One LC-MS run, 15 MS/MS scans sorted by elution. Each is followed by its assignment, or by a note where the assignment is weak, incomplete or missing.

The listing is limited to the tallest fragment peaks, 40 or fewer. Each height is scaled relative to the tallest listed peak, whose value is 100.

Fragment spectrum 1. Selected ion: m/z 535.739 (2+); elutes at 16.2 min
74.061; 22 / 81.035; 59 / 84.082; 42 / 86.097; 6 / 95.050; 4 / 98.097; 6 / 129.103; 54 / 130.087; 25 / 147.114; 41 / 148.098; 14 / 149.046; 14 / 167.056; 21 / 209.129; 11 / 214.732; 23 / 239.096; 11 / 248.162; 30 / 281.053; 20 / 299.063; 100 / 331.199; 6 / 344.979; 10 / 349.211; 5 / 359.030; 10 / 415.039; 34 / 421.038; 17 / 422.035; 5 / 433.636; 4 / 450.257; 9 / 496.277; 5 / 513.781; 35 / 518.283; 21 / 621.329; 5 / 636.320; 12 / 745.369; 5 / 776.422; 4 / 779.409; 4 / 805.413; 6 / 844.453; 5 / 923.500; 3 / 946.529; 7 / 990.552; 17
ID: no reliable match

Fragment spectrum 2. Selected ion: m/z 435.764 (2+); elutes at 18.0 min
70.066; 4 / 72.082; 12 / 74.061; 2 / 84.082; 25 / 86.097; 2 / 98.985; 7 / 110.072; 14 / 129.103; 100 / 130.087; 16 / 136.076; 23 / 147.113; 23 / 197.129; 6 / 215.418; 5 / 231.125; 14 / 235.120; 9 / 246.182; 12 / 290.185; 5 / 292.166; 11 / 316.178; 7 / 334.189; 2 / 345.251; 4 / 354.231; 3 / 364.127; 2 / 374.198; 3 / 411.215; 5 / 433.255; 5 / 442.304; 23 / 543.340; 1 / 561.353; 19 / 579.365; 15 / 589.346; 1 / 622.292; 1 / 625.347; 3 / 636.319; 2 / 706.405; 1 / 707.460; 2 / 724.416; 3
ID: none found

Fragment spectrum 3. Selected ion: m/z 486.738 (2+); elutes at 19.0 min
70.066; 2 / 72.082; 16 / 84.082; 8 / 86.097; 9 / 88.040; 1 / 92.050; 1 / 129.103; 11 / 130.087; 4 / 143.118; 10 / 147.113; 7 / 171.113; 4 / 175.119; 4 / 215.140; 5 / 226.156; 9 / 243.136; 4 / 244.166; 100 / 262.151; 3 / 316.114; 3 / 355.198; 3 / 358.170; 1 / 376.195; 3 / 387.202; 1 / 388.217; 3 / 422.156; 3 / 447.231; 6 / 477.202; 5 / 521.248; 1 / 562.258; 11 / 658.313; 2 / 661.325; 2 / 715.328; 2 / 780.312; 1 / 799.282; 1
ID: SGIGHNMTR
Probability correct: 85%
Next best: none of these, 15%
Modifications: none | Theoretical neutral mass: 971.4607 Da | Backbone bonds with an ion: 4 of 8 | From protein: V-type proton ATPase subunit B (VAPB, Q25691) | Protein positions: 388-396 | Organism: Plasmodium falciparum
Matched peaks: 175.12 (y1 +R) | 521.25 (y4 +NMT) | 658.31 (y5 +H) | 715.33 (y6 +G) | 358.17 (y6^2) | 86.10 (imm L/I)

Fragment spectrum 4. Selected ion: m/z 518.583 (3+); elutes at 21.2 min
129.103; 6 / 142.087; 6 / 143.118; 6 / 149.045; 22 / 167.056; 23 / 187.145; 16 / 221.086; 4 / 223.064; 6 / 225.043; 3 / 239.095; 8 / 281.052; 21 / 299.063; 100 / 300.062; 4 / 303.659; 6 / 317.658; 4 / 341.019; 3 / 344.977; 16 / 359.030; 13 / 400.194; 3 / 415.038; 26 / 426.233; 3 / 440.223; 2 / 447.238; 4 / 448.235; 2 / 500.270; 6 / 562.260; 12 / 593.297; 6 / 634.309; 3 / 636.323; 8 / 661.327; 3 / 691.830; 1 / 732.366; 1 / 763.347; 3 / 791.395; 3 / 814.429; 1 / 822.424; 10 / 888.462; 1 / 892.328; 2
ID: RNEPHEPTPGEYK
Probability correct: 90%
Modifications: none | Theoretical neutral mass: 1552.7270 Da | Backbone bonds with an ion: 4 of 12
Matched peaks: 593.30 (y5) | 791.40 (y7 +PT) | 400.19 (b3 +RNE) | 634.31 (b5 +PH) | 317.66 (b5^2) | 763.35 (b6 +E) | 129.10 (y1-H2O)

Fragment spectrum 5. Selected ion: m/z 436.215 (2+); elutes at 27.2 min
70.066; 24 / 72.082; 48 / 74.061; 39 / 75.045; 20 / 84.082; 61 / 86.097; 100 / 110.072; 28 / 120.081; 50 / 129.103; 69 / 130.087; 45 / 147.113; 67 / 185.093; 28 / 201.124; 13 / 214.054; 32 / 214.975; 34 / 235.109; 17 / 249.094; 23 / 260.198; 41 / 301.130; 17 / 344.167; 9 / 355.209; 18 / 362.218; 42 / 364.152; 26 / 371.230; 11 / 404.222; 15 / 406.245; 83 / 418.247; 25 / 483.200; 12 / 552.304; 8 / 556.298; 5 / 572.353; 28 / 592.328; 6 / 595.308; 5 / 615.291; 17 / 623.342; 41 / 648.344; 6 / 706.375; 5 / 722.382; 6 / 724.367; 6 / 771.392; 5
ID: TM(ox)AYEIK
Probability correct: 99%
Modifications: oxidation on M2 | Theoretical neutral mass: 870.4157 Da | Backbone bonds with an ion: 4 of 6 | From protein: Ras-related protein Rab-1B (PF3D7_0512600, A0A5K1K8H7) | Protein positions: 164-170 | Organism: Plasmodium falciparum
Matched peaks: 147.11 (y1 +K) | 260.20 (y2 +I) | 552.30 (y4 +YE) | 623.34 (y5 +A) | 249.09 (b2 +TM(ox)) | 129.10 (y1-H2O) | 130.09 (y1-NH3) | 371.23 (y3-H2O) | 706.38 (y6-CH4SO) | 185.09 (b2-CH4SO) | 74.06 (a1) | 364.15 (int. AYE) | 84.08 (imm K-NH3) | 86.10 (imm L/I)

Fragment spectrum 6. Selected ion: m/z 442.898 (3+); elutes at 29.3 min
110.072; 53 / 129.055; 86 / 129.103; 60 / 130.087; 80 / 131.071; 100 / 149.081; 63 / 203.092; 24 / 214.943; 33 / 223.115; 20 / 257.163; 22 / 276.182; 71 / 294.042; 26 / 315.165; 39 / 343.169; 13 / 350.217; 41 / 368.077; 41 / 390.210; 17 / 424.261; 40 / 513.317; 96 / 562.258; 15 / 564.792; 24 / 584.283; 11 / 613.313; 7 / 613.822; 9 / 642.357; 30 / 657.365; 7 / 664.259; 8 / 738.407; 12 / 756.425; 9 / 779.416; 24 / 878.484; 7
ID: KRIDEFNNYK
Probability correct: 50%
Next best: none of these, 50%
Matched peaks: 343.17 (y5^2) | 513.32 (b4) | 257.16 (b4^2) | 642.36 (b5 +E) | 129.10 (y1-H2O) | 130.09 (y1-NH3)

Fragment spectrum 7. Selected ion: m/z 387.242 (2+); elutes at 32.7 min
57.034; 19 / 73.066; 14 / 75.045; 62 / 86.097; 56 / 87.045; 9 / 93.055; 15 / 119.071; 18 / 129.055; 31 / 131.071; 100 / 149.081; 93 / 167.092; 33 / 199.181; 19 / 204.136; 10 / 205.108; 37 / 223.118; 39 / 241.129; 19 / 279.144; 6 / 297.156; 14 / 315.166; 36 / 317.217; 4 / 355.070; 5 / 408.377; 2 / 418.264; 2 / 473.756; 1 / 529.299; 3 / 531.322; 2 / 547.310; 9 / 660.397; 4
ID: LIETIGK
Probability correct: 99%
Modifications: none | Theoretical neutral mass: 772.4695 Da | Backbone bonds with an ion: 5 of 6 | From protein: Serine/threonine-protein phosphatase (PF3D7_1423300, Q8ILL9) | Protein positions: 737-743 | Organism: Plasmodium falciparum
Matched peaks: 204.14 (y2 +GK) | 317.22 (y3 +I) | 418.26 (y4 +T) | 547.31 (y5 +E) | 660.40 (y6 +I) | 529.30 (y5-H2O) | 199.18 (a2) | 86.10 (imm L/I)

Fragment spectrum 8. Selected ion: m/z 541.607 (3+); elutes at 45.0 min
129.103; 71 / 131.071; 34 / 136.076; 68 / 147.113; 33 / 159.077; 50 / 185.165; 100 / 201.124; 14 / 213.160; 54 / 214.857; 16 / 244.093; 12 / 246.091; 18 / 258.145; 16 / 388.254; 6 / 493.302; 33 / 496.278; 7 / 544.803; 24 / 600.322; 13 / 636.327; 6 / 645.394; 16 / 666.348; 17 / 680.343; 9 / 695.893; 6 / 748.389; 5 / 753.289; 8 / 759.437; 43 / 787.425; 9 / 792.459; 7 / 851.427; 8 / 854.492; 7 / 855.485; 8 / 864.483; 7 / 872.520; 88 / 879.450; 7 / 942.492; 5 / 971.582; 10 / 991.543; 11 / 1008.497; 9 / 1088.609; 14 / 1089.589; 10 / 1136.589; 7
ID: DAGYQPPLDEKYVK
Probability correct: 90%
Modifications: none | Theoretical neutral mass: 1621.7988 Da | Backbone bonds with an ion: 4 of 13 | From protein: DNA/RNA-binding protein ALBA1 (ALBA1, Q8IAX8) | Protein positions: 113-126 | Organism: Plasmodium falciparum
Matched peaks: 147.11 (y1 +K) | 991.54 (y8) | 496.28 (y8^2) | 1088.61 (y9 +P) | 544.80 (y9^2) | 244.09 (b3 +DAG) | 129.10 (y1-H2O) | 600.32 (y10-NH3^2) | 159.08 (a2) | 136.08 (imm Y)
Likely co-fragmented peptide: MNMLKENVDYIQK, 3+, precursor 542.61. Ions: 246.09 (b2) | 388.25 (y3) | 666.35 (y5) | 1008.50 (y8) | 1136.59 (y9)

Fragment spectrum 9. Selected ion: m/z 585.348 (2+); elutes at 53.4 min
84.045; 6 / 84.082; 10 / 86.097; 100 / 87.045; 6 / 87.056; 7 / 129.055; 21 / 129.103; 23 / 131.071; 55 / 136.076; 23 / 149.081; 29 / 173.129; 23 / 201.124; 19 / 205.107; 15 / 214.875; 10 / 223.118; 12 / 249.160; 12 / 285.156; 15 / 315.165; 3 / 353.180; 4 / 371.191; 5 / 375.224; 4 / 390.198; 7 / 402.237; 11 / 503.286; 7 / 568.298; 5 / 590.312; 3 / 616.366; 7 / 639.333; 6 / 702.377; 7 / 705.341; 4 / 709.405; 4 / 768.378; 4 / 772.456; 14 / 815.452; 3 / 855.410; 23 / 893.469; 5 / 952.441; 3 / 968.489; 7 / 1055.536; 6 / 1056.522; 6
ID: VANLGVIINEK
Probability correct: 99%
Modifications: none | Theoretical neutral mass: 1168.6816 Da | Backbone bonds with an ion: 5 of 10 | From protein: Clathrin adaptor domain-containing protein, putative (PF3D7_1246300, Q8I4W9) | Protein positions: 75-85 | Organism: Plasmodium falciparum
Matched peaks: 390.20 (y3 +NEK) | 503.29 (y4 +I) | 616.37 (y5 +I) | 772.46 (y7 +GV) | 285.16 (b3 +VAN) | 129.10 (y1-H2O) | 84.05 (imm E-H2O) | 84.08 (imm K-NH3) | 86.10 (imm L/I) | 87.06 (imm N)

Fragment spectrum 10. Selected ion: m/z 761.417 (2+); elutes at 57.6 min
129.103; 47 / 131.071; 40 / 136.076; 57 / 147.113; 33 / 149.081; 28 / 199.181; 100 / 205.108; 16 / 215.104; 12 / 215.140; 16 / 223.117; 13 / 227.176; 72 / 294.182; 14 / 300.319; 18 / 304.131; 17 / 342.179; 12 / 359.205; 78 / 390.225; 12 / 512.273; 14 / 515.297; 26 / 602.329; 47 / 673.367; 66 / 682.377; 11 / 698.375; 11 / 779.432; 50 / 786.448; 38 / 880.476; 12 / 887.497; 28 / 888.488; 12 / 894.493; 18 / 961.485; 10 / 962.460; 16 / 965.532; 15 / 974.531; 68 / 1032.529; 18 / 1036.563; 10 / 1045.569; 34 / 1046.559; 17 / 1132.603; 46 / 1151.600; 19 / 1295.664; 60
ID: unknown

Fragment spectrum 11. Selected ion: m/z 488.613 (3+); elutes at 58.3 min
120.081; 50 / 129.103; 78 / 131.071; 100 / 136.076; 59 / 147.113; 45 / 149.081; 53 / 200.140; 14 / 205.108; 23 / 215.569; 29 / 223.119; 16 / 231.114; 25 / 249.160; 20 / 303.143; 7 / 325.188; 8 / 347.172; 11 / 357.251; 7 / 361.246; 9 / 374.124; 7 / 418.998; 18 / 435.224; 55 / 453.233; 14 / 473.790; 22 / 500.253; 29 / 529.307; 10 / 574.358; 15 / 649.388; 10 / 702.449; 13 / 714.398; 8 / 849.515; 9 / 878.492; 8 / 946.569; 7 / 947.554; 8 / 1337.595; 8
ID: QFLEPFKNVTLK
Probability correct: 98%
Modifications: none | Theoretical neutral mass: 1462.8184 Da | Backbone bonds with an ion: 6 of 11 | From protein: 26S proteasome regulatory subunit RPN7, putative (PF3D7_1129200, Q8II71) | Protein positions: 310-321 | Organism: Plasmodium falciparum
Matched peaks: 147.11 (y1 +K) | 361.25 (y3 +TL) | 574.36 (y5 +NV) | 702.45 (y6 +K) | 849.52 (y7 +F) | 946.57 (y8 +P) | 473.79 (y8^2) | 129.10 (y1-H2O) | 529.31 (y9-H2O^2) | 500.25 (b4-H2O) | 120.08 (imm F)

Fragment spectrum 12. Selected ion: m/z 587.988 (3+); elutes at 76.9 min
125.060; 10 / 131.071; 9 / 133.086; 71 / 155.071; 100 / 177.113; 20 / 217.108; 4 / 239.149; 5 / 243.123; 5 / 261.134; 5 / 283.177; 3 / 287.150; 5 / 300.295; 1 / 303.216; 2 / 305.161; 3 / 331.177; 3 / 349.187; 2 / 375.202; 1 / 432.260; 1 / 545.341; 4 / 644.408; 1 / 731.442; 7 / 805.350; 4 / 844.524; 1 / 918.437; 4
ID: (pyro)-QLEEAHNLISVLEKR
Probability correct: 90%
Modifications: cyclisation to pyroglutamate on the N-terminus | Theoretical neutral mass: 1760.9421 Da | Backbone bonds with an ion: 7 of 14 | From protein: Merozoite surface protein 1 (MSP1, Q8I0U8) | Protein positions: 306-320 | Organism: Plasmodium falciparum
Matched peaks: 303.22 (y2 +KR) | 432.26 (y3 +E) | 545.34 (y4 +L) | 644.41 (y5 +V) | 731.44 (y6 +S) | 844.52 (y7 +I) | 805.35 (b7) | 918.44 (b8 +L)

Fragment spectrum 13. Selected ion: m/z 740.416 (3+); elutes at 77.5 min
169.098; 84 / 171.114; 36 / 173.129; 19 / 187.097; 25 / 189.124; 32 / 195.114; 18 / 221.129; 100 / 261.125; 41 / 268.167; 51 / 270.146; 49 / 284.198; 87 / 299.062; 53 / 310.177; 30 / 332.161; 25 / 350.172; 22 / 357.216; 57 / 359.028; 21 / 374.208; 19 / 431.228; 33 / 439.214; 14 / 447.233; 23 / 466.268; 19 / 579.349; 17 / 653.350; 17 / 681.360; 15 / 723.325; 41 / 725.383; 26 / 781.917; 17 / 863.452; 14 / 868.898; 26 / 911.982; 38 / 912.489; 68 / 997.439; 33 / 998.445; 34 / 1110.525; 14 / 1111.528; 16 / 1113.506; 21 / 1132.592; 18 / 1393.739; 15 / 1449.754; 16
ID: LGILPYLGPDGKTQITIEYK
Probability correct: 90%
Modifications: none | Theoretical neutral mass: 2218.2249 Da | Backbone bonds with an ion: 9 of 19 | From protein: S-adenosylmethionine synthase (PF3D7_0922200, Q7K6A4) | Protein positions: 163-182 | Organism: Plasmodium falciparum
Matched peaks: 310.18 (y2 +YK) | 439.21 (y3 +E) | 653.35 (y5 +TI) | 1449.75 (y13) | 725.38 (y13^2) | 781.92 (y14^2 +L) | 863.45 (y15^2 +Y) | 911.98 (y16^2 +P) | 171.11 (b2 +LG) | 284.20 (b3 +I) | 268.17 (int. LGP) | 374.21 (int. LPY) | 431.23 (int. PYLG) | 912.49 (y16^2+i)

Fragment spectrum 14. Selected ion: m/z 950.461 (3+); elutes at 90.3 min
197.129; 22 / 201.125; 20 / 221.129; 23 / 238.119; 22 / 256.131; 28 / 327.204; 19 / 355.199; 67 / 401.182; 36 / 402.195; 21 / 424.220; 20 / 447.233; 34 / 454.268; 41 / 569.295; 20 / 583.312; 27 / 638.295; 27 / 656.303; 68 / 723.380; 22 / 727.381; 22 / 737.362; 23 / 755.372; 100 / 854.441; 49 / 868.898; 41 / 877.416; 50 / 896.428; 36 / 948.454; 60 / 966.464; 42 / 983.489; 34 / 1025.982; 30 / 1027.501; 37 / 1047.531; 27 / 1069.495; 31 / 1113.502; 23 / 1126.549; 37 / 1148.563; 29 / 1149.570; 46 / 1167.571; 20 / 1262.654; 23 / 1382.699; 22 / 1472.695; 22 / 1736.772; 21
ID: no confident match

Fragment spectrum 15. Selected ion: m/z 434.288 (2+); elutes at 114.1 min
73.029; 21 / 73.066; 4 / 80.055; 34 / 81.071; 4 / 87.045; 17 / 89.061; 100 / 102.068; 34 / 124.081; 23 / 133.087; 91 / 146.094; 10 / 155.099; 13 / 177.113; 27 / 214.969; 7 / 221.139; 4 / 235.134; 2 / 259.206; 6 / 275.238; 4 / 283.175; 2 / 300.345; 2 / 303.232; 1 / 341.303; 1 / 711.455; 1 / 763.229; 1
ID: no peptide assigned

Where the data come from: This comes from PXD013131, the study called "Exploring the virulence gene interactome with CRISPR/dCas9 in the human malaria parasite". The sample is from Plasmodium falciparum 3D7. Experimental condition: strain: 3D7. Cleaved with trypsin. Precursors were fragmented using HCD; instrument: Q Exactive HF-X.